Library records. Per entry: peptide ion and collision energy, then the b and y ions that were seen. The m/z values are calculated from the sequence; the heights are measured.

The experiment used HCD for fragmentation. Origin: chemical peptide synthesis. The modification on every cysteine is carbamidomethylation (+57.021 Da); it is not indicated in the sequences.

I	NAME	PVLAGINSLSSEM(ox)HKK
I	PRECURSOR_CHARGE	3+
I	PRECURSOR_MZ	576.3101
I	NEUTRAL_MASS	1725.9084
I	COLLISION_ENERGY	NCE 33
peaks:
'197.128' '100' "b2"
'765.901' '58' "y14++"
'862.409' '50' "y7"
'709.359' '39' "y13++"
'310.213' '30' "b3"
'147.113' '28' "y1"
'815.435' '24' "y15++"
'775.377' '23' "y6"
'673.840' '20' "y12++"
'438.271' '19' "b5"
'559.302' '17' "y4"
'531.766' '16' "y9++"
'588.788' '14' "y10++"
'975.493' '12' "y8"
'1062.525' '12' "y9"
'752.430' '12' "b8"
'412.267' '11' "y3"
'1176.568' '11' "y10"
'431.708' '10' "y7++"
'381.250' '9' "b4"
'551.355' '9' "b6"
'275.208' '8' "y2"
'488.250' '8' "y8++"
'688.345' '6' "y5"

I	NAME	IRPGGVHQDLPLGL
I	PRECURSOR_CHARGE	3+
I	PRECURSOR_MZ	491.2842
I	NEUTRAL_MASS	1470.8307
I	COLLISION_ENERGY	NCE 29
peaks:
'537.296' '100' "b10++"
'480.754' '68' "b9++"
'132.102' '64' "y1"
'189.123' '40' "y2"
'585.823' '37' "b11++"
'642.365' '9' "b12++"
'1073.585' '7' "b10"
'423.241' '6' "b8++"
'717.415' '4' "b7"
'960.501' '4' "b9"
'270.192' '4' "b2"
'399.260' '3' "y4"
'580.357' '3' "b6"
'359.211' '2' "b7++"
'302.207' '1' "y3"
'845.474' '1' "b8"

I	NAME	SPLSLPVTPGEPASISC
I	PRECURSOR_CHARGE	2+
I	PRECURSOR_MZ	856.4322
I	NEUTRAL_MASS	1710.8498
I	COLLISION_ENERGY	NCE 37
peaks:
'266.081' '100' "y2"
'179.048' '80' "y1"
'298.176' '42' "b3"
'634.286' '25' "y6"
'385.208' '22' "b4"
'498.292' '17' "b5"
'917.403' '9' "y9"
'185.092' '9' "b2"
'1078.578' '7' "b11"
'795.461' '7' "b8"
'694.413' '5' "b7"
'595.345' '4' "b6"
'379.165' '4' "y3"
'1018.451' '2' "y10"
'466.197' '1' "y4"

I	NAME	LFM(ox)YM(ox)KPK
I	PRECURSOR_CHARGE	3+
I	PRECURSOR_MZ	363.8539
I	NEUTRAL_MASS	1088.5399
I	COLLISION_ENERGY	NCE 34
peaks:
'244.166' '100' "y2"
'147.113' '95' "y1"
'682.359' '58' "y5"
'372.261' '31' "y3"
'519.296' '23' "y4"
'415.201' '15' "y6++"
'829.395' '13' "y6"
'488.735' '11' "y7++"